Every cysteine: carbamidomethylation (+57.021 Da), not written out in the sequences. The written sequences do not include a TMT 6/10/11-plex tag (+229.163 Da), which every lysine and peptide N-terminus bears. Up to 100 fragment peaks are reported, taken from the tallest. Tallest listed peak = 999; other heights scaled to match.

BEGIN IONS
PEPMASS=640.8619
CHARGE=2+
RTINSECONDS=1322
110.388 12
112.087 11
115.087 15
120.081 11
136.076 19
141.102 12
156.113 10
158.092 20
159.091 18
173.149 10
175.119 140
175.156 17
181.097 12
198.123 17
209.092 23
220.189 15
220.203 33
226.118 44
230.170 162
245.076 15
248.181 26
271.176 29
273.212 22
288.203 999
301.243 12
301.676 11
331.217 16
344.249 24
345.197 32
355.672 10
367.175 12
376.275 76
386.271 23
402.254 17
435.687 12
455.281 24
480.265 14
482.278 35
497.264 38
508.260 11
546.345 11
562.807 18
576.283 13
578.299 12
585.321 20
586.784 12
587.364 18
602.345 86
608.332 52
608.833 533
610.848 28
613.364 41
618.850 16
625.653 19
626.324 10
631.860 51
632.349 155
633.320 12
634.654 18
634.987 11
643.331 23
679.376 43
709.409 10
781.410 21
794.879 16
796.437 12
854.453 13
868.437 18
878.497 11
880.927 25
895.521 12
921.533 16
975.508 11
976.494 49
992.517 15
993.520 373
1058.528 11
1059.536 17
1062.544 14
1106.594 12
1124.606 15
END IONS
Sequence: RTDLYDLR
Confidence in the match: 95%
Monoisotopic mass: 1279.7087 Da | Intensity explained: 57% | Bond coverage: 5 of 7 | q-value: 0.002 | Observed mass: 1279.709 Da
Fragment annotation:
175.12  y(1)
288.20  y(2)
679.38  y(5)
386.27  b(1)
602.35  b(3)
878.50  b(5)
993.52  b(6)
497.26  b(6)(2+)
1106.59  b(7)
158.09  y(1)-17
271.18  y(2)-17
585.32  b(3)-17
975.51  b(6)-18
976.49  b(6)-17
631.86  p-18(2+)
632.35  p-17(2+)
112.09  immonium R-17
136.08  immonium Y
230.17  tag ion

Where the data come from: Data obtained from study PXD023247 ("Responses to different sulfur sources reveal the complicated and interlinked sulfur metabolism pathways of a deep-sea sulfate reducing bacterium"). Derived from Oceanidesulfovibrio marinus. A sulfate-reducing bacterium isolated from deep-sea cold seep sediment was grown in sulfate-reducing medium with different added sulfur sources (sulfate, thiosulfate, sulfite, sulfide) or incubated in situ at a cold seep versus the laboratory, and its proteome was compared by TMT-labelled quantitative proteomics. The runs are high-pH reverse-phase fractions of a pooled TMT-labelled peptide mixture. The sample: run type: fraction series; strain: CS1; material: cells. The proteins underwent trypsin digestion. Setup: Q Exactive Plus, HCD.